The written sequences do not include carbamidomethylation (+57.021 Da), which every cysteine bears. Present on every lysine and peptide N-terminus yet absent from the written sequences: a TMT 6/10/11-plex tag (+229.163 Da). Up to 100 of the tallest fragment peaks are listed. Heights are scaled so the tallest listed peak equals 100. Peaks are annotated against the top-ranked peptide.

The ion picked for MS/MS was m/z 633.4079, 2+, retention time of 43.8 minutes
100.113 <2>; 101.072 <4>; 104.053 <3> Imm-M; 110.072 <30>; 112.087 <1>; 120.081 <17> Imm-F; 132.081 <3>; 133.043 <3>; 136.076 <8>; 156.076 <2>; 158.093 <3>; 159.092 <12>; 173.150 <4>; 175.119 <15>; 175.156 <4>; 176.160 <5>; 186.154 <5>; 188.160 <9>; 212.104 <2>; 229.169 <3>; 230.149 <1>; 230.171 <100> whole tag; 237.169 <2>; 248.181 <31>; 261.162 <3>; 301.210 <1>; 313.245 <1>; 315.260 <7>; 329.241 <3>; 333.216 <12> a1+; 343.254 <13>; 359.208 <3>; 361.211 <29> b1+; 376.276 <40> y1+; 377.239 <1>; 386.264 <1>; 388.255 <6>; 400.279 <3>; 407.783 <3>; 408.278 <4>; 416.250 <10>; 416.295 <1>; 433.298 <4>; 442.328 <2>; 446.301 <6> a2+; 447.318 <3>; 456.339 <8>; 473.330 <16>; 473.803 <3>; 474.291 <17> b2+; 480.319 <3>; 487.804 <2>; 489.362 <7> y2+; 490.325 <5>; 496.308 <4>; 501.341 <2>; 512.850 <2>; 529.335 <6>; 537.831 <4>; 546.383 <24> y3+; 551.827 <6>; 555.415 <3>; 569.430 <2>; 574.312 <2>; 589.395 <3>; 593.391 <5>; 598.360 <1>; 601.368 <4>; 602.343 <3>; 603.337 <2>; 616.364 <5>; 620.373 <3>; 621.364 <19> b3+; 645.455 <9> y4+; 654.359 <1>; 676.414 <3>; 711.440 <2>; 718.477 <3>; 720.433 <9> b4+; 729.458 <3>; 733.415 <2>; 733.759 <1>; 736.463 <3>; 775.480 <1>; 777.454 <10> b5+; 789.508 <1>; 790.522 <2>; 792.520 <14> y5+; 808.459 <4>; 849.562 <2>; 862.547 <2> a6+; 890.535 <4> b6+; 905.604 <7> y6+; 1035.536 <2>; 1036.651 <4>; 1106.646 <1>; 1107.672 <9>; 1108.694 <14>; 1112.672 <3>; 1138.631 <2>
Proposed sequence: MIFVGIK - almost certain, 99%
Modified residues: only the fixed ones; Elemental formula: C55[13C]8H106N10[15N]2O12S; Theoretical neutral mass: 1264.7983 Da; Intensity explained: 47%; Bond coverage: 6 of 6; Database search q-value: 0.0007; Protein match: Cytochrome c (CYCS, P99999); Position in protein: 81-87; Protein's organism: Homo sapiens; Precursor neutral mass: 1264.801 Da; Residues the ladder does not order: none

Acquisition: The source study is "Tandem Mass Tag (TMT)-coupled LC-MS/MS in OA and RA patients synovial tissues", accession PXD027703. The sample was taken from Homo sapiens. Sample conditions: run type: fraction series; material: synovial tissue; mixed groups: rheumatoid arthritis pools and osteoarthritis pools; extract: high pH reversed-phase peptide fraction. The proteins were cleaved with trypsin. MS/MS on Q Exactive, fragmentation by HCD.